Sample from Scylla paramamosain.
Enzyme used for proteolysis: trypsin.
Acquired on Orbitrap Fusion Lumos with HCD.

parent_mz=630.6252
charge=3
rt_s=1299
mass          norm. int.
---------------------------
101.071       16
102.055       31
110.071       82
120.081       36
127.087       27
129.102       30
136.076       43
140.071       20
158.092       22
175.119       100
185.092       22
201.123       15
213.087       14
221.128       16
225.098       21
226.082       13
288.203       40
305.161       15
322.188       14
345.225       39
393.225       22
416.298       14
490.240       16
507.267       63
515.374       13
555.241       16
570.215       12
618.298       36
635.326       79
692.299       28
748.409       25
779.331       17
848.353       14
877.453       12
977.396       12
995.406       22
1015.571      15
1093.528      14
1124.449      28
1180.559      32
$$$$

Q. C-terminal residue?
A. R = arginine.

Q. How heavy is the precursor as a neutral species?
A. Neutral mass = 3 × (m/z − 1.00728) = 1888.854 Da.

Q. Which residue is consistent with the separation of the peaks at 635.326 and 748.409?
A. The distance between the peaks is 113.083, which fits the residue mass of leucine or isoleucine (L/I), 113.084.

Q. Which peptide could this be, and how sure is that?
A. ETENVHSSEEIQNAFR (prob. 99%)

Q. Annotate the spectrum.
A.
101.071,immonium Q
102.055,a1
110.071,immonium H
120.081,immonium F
158.092,y1-NH3
175.119,y1
213.087,b2-H2O
225.098,int. HS
305.161,y2-NH3
322.188,y2
393.225,y3
490.240,y4-NH3
507.267,y4
555.241,b5-H2O
618.298,y5-NH3
635.326,y5
692.299,b12(2+)
748.409,y6
779.331,b7-H2O
877.453,y7
995.406,b9-H2O
1093.528,y9
1124.449,b10-H2O
1180.559,y10